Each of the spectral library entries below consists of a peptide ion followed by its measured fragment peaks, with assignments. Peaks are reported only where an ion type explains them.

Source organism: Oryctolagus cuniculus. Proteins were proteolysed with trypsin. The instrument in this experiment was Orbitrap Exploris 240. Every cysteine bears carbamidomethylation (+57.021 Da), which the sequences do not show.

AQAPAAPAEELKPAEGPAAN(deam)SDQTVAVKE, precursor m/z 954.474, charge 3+
[
200.103:1000 (b2)
240.134:595 (internal-APA)
169.097:506 (internal-AP)
1684.821:358 (y17)
271.140:338 (b3)
276.155:303 (y2)
427.183:289 (internal-PAEE)
540.266:276 (internal-PAEEL)
183.077:274 (b2-NH3)
1176.587:256 (y23++)
141.102:253 (internal-AP-CO)
668.363:232 (internal-PAEELK)
311.171:183 (internal-APAA)
446.262:157 (y4)
298.139:151 (internal-PAE)
510.267:134 (b6)
976.499:121 (y9)
1387.675:109 (y14)
351.165:97 (b4-NH3)
375.224:90 (y3)
1331.666:90 (y27++)
1091.529:83 (y10)
439.230:77 (b5)
228.171:66 (internal-VK)
774.435:66 (y7)
422.204:66 (b5-NH3)
226.119:65 (internal-GPA)
1162.574:64 (y11)
297.156:63 (internal-QAP)
1212.105:58 (y24++)
545.330:57 (y5)
537.267:50 (y10-H2O++)
1812.918:50 (y18)
482.272:45 (a6)
172.109:45 (a2)
254.115:41 (b3-NH3)
155.082:41 (internal-GP)
646.381:40 (y6)
842.907:35 (y17++)
259.130:35 (y2-NH3)
493.243:35 (b6-NH3)
1168.087:34 (y23-NH3++)
259.093:34 (internal-EE)
408.227:33 (internal-PAAPA)
889.461:33 (y8)
523.255:33 (internal-PAEGPA)
]
Est. probability: 0.99

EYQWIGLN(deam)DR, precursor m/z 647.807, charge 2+
[
290.146:1000 (y2)
136.076:869 (imm(Y))
575.279:619 (y5)
175.119:592 (y1)
688.363:370 (y6)
874.444:368 (y7)
159.092:365 (imm(W))
403.161:319 (b3-H2O)
265.119:290 (a2)
405.173:251 (y3)
275.102:177 (b2-H2O)
421.173:123 (b3)
158.093:105 (y1-NH3)
1002.499:98 (y8)
985.479:93 (y8-NH3)
388.148:83 (y3-NH3)
492.754:69 (y8-H2O++)
518.256:61 (y4)
112.087:55 (imm(R-NH3))
]
Est. probability: 0.99

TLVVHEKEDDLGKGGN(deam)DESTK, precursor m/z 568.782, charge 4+
[
187.144:1000 (a2)
129.102:845 (y1-H2O)
110.071:390 (imm(H))
147.113:379 (y1)
808.333:354 (y8)
215.139:262 (b2)
130.086:233 (y1-NH3)
248.160:190 (y2)
620.946:152 (y17+++ iso1)
620.612:120 (y17+++)
993.457:102 (y10)
553.772:90 (y11++)
861.894:83 (y16++)
751.320:81 (y7)
336.203:79 (internal-VVH)
686.662:76 (y19+++)
579.267:71 (y5)
335.194:69 (y3)
464.237:68 (y4)
853.380:63 (y16-NH3++)
230.150:56 (y2-H2O)
468.722:51 (y9++)
930.424:48 (y17++)
]
Est. probability: 0.95